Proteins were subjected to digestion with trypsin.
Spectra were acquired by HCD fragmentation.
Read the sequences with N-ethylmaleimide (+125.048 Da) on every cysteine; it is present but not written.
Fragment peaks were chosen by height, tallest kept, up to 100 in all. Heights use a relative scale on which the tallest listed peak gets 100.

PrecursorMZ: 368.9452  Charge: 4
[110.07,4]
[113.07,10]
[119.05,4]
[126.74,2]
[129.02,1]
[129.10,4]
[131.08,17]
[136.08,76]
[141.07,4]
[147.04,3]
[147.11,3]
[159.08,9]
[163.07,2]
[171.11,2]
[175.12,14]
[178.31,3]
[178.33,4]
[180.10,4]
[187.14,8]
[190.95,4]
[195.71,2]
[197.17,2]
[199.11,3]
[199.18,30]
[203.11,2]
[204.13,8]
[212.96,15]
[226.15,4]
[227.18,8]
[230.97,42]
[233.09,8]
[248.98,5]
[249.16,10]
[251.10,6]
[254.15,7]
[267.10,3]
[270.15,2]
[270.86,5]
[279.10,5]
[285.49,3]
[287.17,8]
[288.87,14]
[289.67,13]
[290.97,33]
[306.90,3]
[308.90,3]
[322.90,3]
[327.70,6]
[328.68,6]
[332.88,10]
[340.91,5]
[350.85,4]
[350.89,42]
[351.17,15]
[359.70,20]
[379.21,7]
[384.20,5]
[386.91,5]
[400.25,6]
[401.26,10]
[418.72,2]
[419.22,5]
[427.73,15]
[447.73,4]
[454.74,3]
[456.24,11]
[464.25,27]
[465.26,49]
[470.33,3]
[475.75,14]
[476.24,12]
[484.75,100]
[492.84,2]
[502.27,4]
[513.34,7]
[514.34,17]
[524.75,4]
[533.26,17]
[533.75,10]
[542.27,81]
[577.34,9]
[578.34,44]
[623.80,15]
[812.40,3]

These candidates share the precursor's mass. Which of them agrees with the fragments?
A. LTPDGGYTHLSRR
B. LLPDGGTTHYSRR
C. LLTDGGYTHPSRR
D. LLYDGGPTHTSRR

Result: D, LLYDGGPTHTSRR. b and y ion matches: 1 for A, 3 for B, 3 for C and 10 for D.

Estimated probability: 0.99
Marked peaks: y(9)++ 484.75 | y(10)++ 542.27 | Imm-Y 136.08 | a(2)+ 199.18 | y(10)-H2O++ 533.26 | y(7)++ 427.73 | y(11)++ 623.80 | y(9)-H2O++ 475.75 | y(1)+ 175.12 | y(9)-NH3++ 476.24 | y(8)++ 456.24 | y(10)-NH3++ 533.75 | b(2)+ 227.18 | y(6)++ 379.21 | y(5)++ 328.68 | int. YD-CO 251.10 | y(7)-NH3++ 419.22 | int. YD 279.10 | Imm-H 110.07 | y(8)-NH3++ 447.73 | y(4)-NH3+ 502.27 | int. PT 199.11 | y(7)+++ 285.49 | y(7)-H2O++ 418.72 | int. PT-CO 171.11